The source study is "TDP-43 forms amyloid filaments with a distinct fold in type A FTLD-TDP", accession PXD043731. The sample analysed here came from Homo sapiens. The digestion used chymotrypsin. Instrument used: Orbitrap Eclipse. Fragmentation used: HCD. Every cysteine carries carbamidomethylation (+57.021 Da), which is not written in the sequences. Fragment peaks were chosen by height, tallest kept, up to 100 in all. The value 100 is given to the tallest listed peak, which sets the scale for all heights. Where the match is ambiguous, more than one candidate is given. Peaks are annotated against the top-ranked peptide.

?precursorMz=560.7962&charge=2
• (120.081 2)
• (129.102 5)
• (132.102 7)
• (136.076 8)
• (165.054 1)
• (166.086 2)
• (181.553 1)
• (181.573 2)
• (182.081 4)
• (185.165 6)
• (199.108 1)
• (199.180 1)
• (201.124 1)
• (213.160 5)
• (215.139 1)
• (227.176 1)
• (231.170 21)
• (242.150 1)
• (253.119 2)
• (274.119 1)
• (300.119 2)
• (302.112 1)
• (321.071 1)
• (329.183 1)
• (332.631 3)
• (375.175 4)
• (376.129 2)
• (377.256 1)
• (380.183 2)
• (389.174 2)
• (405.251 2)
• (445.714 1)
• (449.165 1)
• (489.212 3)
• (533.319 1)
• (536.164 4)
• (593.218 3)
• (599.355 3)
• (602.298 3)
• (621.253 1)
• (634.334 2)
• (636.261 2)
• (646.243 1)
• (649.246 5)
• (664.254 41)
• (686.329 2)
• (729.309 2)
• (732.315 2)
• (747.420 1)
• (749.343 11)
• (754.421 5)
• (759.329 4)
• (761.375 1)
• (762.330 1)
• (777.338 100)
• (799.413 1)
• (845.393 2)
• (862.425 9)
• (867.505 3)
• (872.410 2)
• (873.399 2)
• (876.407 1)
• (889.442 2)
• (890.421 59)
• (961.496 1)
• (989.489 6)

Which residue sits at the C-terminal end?
Leucine or isoleucine, i.e. L/I.

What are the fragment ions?
132.102 -> y1, 199.180 -> internal-II-CO, 213.160 -> y2-H2O, 227.176 -> internal-II, 231.170 -> y2, 242.150 -> internal-GAI, 321.071 -> internal-CC, 329.183 -> internal-SGAI, 332.631 -> b6²⁺, 376.129 -> internal-CSGA, 389.174 -> b7²⁺, 445.714 -> b8²⁺, 449.165 -> b3, 593.218 -> b5, 636.261 -> a6, 646.243 -> b6-H2O, 664.254 -> b6, 749.343 -> a7, 759.329 -> b7-H2O, 777.338 -> b7, 862.425 -> a8, 872.410 -> b8-H2O, 873.399 -> b8-NH3, 890.421 -> b8, 961.496 -> a9, 989.489 -> b9

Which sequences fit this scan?
KCCSGAIIVL
Confidence: 0.99
Also possible: none found

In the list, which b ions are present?
b3, b5, b6, b7, b8 and b9.

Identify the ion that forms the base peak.
It is b7 at m/z 777.338: the first 7 residues (KCCSGAI), charge 1+.

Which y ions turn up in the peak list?
y1 and y2.

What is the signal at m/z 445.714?
The peak at m/z 445.714 is assigned to b8²⁺, which represents the first 8 residues (KCCSGAII), charge 2+.